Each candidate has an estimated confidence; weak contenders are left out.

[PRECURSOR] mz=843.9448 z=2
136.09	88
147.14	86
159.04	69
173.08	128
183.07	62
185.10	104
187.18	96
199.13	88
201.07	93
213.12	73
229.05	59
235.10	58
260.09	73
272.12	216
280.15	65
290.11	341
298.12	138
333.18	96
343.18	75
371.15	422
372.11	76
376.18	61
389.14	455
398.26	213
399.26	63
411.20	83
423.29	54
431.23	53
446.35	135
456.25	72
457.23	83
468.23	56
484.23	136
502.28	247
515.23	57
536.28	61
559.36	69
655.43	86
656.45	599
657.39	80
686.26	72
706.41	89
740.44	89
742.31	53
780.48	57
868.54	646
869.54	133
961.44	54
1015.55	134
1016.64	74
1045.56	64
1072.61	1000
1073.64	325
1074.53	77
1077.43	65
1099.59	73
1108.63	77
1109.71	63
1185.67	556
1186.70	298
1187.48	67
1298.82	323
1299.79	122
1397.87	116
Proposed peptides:
1. EC(cam)VILGFPDPILGEK | near certain
PTMs: carbamidomethylation on C2; Explained intensity: 68%; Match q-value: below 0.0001; From protein: AMP-dependent synthetase and ligase (Nmar_0141, A9A1S0); Protein positions: 413-427; Measured neutral mass: 1685.875 Da
Peak annotations:
136.09	88 (unknown)
147.14	86 (y1)
159.04	69 (unknown)
173.08	128 (unknown)
183.07	62 (unknown)
185.10	104 (unknown)
187.18	96 (unknown)
199.13	88 (unknown)
201.07	93 (unknown)
213.12	73 (unknown)
229.05	59 (unknown)
235.10	58 (unknown)
260.09	73 (unknown)
272.12	216 (b2-H2O)
280.15	65 (unknown)
290.11	341 (b2)
298.12	138 (unknown)
333.18	96 (y3)
343.18	75 (unknown)
371.15	422 (b3-H2O)
372.11	76 (b3-H2O 13C)
376.18	61 (unknown)
389.14	455 (b3)
398.26	213 (unknown)
399.26	63 (unknown)
411.20	83 (unknown)
423.29	54 (unknown)
431.23	53 (unknown)
446.35	135 (y4)
456.25	72 (unknown)
457.23	83 (unknown)
468.23	56 (unknown)
484.23	136 (b4-H2O)
502.28	247 (b4)
515.23	57 (unknown)
536.28	61 (unknown)
559.36	69 (y5)
655.43	86 (unknown)
656.45	599 (y6)
657.39	80 (y6 13C)
686.26	72 (unknown)
706.41	89 (unknown)
740.44	89 (unknown)
742.31	53 (unknown)
780.48	57 (unknown)
868.54	646 (y8)
869.54	133 (y8 13C)
961.44	54 (unknown)
1015.55	134 (y9)
1016.64	74 (y9 13C)
1045.56	64 (unknown)
1072.61	1000 (y10)
1073.64	325 (y10 13C)
1074.53	77 (unknown)
1077.43	65 (unknown)
1099.59	73 (unknown)
1108.63	77 (unknown)
1109.71	63 (unknown)
1185.67	556 (y11)
1186.70	298 (y11 13C)
1187.48	67 (unknown)
1298.82	323 (y12)
1299.79	122 (y12 13C)
1397.87	116 (y13)

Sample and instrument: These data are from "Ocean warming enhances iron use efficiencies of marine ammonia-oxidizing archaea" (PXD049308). Source organism: Nitrosopumilus maritimus SCM1. Protein cleavage by trypsin. The peptides were measured on Orbitrap Fusion. Fragment masses are of low resolution, good to about 0.5 m/z.